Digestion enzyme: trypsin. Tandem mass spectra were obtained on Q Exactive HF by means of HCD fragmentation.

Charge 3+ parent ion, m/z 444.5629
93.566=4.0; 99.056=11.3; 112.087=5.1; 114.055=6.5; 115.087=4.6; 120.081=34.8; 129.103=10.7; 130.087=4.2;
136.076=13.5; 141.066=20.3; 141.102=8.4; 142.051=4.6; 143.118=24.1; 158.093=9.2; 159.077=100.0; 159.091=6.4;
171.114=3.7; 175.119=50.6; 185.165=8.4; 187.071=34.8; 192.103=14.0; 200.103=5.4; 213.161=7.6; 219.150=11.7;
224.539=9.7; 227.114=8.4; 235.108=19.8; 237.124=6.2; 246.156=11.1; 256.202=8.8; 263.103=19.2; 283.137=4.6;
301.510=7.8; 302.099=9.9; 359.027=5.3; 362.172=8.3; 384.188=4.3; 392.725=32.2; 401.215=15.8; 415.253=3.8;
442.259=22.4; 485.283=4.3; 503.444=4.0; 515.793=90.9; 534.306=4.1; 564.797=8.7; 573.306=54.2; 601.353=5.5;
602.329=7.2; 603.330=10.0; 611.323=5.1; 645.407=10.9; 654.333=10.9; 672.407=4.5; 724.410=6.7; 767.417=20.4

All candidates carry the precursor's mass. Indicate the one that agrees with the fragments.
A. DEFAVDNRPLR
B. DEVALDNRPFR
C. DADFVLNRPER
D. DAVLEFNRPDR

Answer: C
The b and y ions that match come to 1 for A, 1 for B, 8 for C and 3 for D.

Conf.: almost certain, 99%
Labelled peaks: 159.077 -> a2, 515.793 -> y8++, 573.306 -> y9++, 175.119 -> y1, 187.071 -> b2, 120.081 -> immonium F, 392.725 -> y6++, 442.259 -> y7++, 767.417 -> y6-NH3, 235.108 -> int DF-CO, 263.103 -> int DF, 401.215 -> y3, 654.333 -> y5-NH3, 302.099 -> b3, 158.093 -> y1-NH3, 564.797 -> y9-NH3++, 185.165 -> int VL-CO, 362.172 -> int DFV, 213.161 -> int VL, 112.087 -> immonium R-NH3, 384.188 -> y3-NH3